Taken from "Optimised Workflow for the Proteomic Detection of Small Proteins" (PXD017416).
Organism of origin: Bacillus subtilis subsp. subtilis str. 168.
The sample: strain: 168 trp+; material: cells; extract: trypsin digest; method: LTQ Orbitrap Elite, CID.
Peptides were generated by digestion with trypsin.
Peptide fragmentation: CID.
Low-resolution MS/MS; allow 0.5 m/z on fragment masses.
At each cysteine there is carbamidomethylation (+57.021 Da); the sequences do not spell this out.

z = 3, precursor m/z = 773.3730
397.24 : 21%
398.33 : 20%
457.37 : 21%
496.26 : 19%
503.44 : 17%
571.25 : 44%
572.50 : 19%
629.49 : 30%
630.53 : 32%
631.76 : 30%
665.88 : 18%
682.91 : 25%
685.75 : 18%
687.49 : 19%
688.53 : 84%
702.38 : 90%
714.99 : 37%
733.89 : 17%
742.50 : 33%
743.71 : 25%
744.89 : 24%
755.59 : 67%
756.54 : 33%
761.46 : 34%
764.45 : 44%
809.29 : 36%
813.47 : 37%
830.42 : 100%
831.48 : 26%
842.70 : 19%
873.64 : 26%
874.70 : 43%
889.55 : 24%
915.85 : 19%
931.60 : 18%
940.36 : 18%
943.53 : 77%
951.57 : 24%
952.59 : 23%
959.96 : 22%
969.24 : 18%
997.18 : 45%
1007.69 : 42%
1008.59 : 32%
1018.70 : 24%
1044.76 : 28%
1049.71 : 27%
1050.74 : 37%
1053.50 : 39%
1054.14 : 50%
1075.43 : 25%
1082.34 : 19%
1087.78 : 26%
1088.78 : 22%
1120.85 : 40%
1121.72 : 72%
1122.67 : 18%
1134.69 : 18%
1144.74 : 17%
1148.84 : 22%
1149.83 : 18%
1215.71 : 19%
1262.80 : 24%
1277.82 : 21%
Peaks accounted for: y4 (457.37) | y5 (571.25) | y6 (702.38) | y7 (830.42) | y8 (943.53) | b4 (503.44) | b11 (1262.80) | b12^2 (688.53) | b14^2 (809.29) | b15^2 (874.70) | b16^2 (931.60) | b17^2 (997.18) | b18^2 (1053.50) | b19^2 (1082.34) | y7 13C (831.48)
First choice: FNLKPMDSEEAILQMNMLGH
Match probability: 0.99
Close rivals: none in contention
Chemical formula: C100H160N26O31S3
Matched intensity: 34%
Cleavages seen: 10 of 19
Protein: Ribosome hibernation promotion factor (yvyD, P28368)
Protein positions: 139-158
Neutral mass: 2317.097 Da